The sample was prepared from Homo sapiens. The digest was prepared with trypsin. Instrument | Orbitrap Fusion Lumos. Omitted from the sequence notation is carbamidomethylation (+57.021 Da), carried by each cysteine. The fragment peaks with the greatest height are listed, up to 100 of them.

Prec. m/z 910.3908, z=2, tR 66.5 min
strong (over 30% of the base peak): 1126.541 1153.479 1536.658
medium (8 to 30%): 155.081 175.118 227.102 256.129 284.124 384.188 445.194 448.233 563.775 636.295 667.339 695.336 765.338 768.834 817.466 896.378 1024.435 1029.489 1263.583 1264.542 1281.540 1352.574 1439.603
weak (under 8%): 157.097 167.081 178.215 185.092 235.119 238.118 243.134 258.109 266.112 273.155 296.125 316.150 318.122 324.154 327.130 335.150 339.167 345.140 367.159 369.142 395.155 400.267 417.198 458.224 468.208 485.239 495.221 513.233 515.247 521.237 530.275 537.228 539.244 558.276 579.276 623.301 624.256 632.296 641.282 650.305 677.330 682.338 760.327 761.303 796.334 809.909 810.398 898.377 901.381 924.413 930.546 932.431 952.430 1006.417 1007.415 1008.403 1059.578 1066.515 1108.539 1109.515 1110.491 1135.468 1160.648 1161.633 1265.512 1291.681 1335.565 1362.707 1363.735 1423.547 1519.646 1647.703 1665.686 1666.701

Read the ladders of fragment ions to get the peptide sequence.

Taking the precursor at m/z 910.3908 with its charge of 2+, we get a neutral mass of 1818.767 Da.

y ions: C-terminus first, starting mass water plus a proton (19.018):
y1 175.118: +156.100 = R
y2 335.150: +160.032 = C(+57.02)
y3 448.233: +113.083 = L/I
y4 579.276: +131.043 = M
y5 636.295: +57.019 = G
y6 765.338: +129.043 = E
y7 896.378: +131.040 = M
y8 1024.435: +128.057 = Q
y9 1153.479: +129.044 = E
y10 1281.540: +128.061 = Q
y11 1352.574: +71.034 = A
y12 1439.603: +87.029 = S
y13 1536.658: +97.055 = P
y14 1665.686: +129.028 = E
Step from the last y ion to MH+: 154.09 = perhaps G + P (order unknown)

b series, reading in from the N-terminus, initial value a proton (1.007):
b2 155.081: +154.074 = perhaps G + P (order unknown)
b3 284.124: +129.043 = E
b5 468.208: +184.084 = perhaps P + S (order unknown)
b6 539.244: +71.036 = A
b 924.413: +385.169 = residues left unassigned

That gives <gap 154.074>EPSAQEQMEGMLCR; these steps do not settle the rest. L stands for leucine or isoleucine, which have the same mass.

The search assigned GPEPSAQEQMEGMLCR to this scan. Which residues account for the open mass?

154.074: GP, 154.074 by calculation
The whole peptide comes to 1818.770 Da, against 1818.767 measured.

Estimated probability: 99%
Fragment matches:
ion	m/z
b2+	155.081
internal-PS-CO	157.097
internal-PS-H2O	167.081
y1+	175.118
internal-PS	185.092
internal-PE	227.102
a3+	256.129
internal-QE	258.109
b3-H2O+	266.112
b3+	284.124
y2-NH3+	318.122
internal-PEP	324.154
y2+	335.150
internal-PSAQ	384.188
y3+	448.233
b5+	468.208
internal-PSAQE	513.233
b6-H2O+	521.237
b6+	539.244
y4+	579.276
y5+	636.295
y13-NH3++	760.327
y6+	765.338
y13++	768.834
y7+	896.378
parent-H2O++	901.381
b9+	924.413
y8-H2O+	1006.417
y8-NH3+	1007.415
y8+	1024.435
y9-H2O+	1135.468
y9+	1153.479
y10+	1281.540
y11+	1352.574
y12+	1439.603
y13-NH3+	1519.646
y13+	1536.658
y14-H2O+	1647.703
y14+	1665.686
y14+ 13C	1666.701